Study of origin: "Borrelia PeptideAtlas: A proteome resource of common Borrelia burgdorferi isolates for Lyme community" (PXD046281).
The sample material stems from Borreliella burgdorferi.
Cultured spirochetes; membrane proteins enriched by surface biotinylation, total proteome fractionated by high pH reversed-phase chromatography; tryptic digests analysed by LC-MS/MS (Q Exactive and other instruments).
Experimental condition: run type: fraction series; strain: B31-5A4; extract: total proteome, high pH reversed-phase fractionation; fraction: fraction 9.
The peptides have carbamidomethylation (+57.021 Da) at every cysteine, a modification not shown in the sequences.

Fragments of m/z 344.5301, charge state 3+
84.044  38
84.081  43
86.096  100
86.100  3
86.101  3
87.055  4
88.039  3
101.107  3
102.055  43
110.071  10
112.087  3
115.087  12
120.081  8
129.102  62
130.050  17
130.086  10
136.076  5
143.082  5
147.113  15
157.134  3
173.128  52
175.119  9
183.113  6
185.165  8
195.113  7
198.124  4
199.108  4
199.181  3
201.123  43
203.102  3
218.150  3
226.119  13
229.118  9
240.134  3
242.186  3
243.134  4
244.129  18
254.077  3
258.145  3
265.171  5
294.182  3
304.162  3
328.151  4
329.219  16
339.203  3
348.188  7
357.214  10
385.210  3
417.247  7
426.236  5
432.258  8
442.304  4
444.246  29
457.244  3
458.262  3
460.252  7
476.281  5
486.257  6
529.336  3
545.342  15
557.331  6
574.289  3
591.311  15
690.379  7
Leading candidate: KN[Deamidated]LSIN[Deamidated]VNK
How sure: 0.55
Close rivals: KN[Deamidated]LSINVN[Deamidated]K (0.40)
Ions assigned (best match):
- 84.081: immonium K-NH3
- 86.096: immonium L/I
- 87.055: immonium N
- 101.107: a1
- 129.102: y1-H2O
- 130.086: y1-NH3
- 147.113: y1
- 226.119: b2-H2O
- 244.129: b2
- 329.219: a3
- 339.203: b3-H2O
- 357.214: b3
- 426.236: b4-H2O
- 444.246: b4
- 457.244: y4-H2O
- 529.336: a5
- 557.331: b5